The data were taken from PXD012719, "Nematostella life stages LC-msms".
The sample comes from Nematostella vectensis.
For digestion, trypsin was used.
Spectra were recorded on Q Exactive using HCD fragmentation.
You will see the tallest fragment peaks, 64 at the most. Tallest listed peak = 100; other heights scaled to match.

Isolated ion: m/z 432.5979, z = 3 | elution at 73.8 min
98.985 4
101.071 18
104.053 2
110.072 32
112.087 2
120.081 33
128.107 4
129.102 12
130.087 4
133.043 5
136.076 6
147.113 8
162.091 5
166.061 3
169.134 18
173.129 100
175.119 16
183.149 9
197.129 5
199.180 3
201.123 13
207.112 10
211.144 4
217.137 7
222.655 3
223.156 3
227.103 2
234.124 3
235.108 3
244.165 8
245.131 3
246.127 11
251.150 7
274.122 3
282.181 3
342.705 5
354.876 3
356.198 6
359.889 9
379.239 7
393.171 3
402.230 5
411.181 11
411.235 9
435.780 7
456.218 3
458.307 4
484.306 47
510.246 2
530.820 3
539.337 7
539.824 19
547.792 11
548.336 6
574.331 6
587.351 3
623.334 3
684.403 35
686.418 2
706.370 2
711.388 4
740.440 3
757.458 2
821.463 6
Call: SLQPIALELRR
Probability: 99%
Other candidates: none close
Mods: none
Molecular formula: C57H102N18O16
Monoisotopic mass: 1294.7721 Da
Share of listed intensity explained: 40%
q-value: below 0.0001
Protein's organism: Nematostella vectensis
Observed mass: 1294.772 Da
Order not shown by the fragments: S1-L2, A6-E8, L9-R10
Peak identities:
101.07 immonium Q
112.09 immonium R-NH3
173.13 a2
175.12 y1
201.12 b2
222.66 y3^2+
282.18 int PIA
379.24 y6^2+
435.78 y7^2+
484.31 y8^2+
539.82 y9-NH3^2+
548.34 y9^2+
740.44 y6-NH3